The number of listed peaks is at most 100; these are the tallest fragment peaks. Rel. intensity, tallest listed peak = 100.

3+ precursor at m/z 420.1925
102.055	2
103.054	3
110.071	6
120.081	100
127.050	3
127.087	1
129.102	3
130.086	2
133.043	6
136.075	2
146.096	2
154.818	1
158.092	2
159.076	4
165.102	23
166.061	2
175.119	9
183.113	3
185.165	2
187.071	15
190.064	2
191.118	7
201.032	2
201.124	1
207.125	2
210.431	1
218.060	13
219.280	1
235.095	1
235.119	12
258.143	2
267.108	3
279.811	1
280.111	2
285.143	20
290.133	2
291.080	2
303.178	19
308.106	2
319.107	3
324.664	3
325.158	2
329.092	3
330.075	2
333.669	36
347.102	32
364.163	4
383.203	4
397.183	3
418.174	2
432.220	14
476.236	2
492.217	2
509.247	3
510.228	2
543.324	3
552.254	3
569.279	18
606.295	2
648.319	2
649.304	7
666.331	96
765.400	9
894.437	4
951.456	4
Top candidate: FC[+57.0215]GEVPHEQR (99%)
Mods: carbamidomethylation on C2
Molecular formula: C53H79N17O17S
Calculated monoisotopic mass: 1257.5561 Da
Error: -0.3 ppm
Share of listed intensity explained: 84%
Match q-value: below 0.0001
Protein: AT hook motif domain-containing protein (TGME49_278750, S8ESJ7)
Location: 107-116
Precursor neutral mass: 1257.556 Da
Order taken from the database: F1-C2
Peak assignments: Imm-F = 120.081; y5 = 666.331; y5^2 = 333.669; int. C[+57.0215]GE = 347.102; y4^2 = 285.143; y2 = 303.178; y4 = 569.279; int. GE = 187.071; y3 = 432.220; int. C[+57.0215]G = 218.060; int. PH = 235.119; y1 = 175.119; y6 = 765.400; y5-17 = 649.304; Imm-H = 110.071; Imm-C(cam) = 133.043; int. GE-28 = 159.076; y8 = 951.456; y6^2 = 383.203; y7 = 894.437; int. PHE = 364.163; y4-17 = 552.254; int. C[+57.0215]GE-18 = 329.092; y5-18^2 = 324.664; int. HE = 267.108; b2 = 308.106; int. C[+57.0215]G-28 = 190.064; y8^2 = 476.236; int. PH-28 = 207.125; y5-18 = 648.319; a2 = 280.111; Imm-E = 102.055; y1-17 = 158.092; int. PHEQ = 492.217; y5-17^2 = 325.158

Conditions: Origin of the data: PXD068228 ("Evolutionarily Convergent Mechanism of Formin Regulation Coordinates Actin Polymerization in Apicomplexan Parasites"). Sample species: Toxoplasma gondii ME49. The sample: strain: ME49; extract: in-gel tryptic digest. The protease here was trypsin. Instrument of acquisition: Orbitrap Eclipse.